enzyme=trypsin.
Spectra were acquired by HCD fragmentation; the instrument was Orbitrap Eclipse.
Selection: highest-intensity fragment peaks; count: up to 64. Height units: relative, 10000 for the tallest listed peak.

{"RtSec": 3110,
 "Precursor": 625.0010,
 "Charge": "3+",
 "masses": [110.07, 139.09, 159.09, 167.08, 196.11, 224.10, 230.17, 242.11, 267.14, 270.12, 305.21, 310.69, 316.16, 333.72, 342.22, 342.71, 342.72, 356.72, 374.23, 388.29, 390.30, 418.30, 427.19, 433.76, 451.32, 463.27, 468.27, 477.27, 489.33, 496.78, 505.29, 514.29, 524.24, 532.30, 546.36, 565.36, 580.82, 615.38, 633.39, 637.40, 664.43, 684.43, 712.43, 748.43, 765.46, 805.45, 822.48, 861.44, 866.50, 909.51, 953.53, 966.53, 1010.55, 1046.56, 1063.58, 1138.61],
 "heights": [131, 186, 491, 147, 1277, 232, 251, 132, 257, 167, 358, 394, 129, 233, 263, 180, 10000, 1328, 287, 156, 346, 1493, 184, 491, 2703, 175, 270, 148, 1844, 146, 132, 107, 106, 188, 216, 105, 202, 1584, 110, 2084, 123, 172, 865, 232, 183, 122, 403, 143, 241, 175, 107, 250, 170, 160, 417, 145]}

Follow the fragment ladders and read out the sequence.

Precursor neutral mass is 1871.981 Da (m/z 625.0010, charge state 3+).

y ladder, starting at 19.018 for water plus a proton, read from the C-terminus:
y1 451.32: +432.30 = K(+304.21)
y2 637.40: +186.08 = W
y3 765.46: +128.06 = Q
y4 822.48: +57.02 = G
y5 909.51: +87.03 = S
y6 966.53: +57.02 = G
y7 1063.58: +97.05 = P
Last y -> MH+ (whole peptide): 809.41 = a gap, not read here

b ions, from the N-terminus, starting at a proton (1.007):
b1 418.30: +417.29 = L/I with the terminal +304.21
b2 489.33: +71.03 = A
b3 546.36: +57.03 = G

b 546.36 plus y 1063.58 differs from the neutral mass plus two protons by 264.06 = a gap, not read here

From these steps alone: [+304.2071]-LAG{264.06}PGSGQWK[+304.2071]. Read L as L or I.

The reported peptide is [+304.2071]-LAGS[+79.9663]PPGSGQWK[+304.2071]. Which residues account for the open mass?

The gap of 264.06 is S[+79.9663]P, calculated 264.051.
Calculated mass 1871.979 Da; observed 1871.981 Da.

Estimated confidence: very strong, 99%
Matched peaks:
m/z 451.32: y1
m/z 637.40: y2
m/z 489.33: b2
m/z 615.38: b4-H3PO4
m/z 418.30: b1
m/z 712.43: b5-H3PO4
m/z 159.09: W immonium
m/z 1063.58: y7
m/z 822.48: y4
m/z 310.69: y2-NH3++
m/z 305.21: tag ion
m/z 390.30: a1
m/z 966.53: y6
m/z 866.50: b7-H3PO4
m/z 224.10: internal PGS-H2O
m/z 748.43: y3-NH3
m/z 546.36: b3
m/z 580.82: y8++
m/z 532.30: y7++
m/z 427.19: internal PGSGQ
m/z 765.46: y3
m/z 909.51: y5
m/z 1010.55: b9-H3PO4
m/z 1046.56: y7-NH3
m/z 1138.61: b10-H3PO4
m/z 242.11: internal PGS
m/z 805.45: y4-NH3
m/z 953.53: b8-H3PO4
m/z 524.24: internal PPGSGQ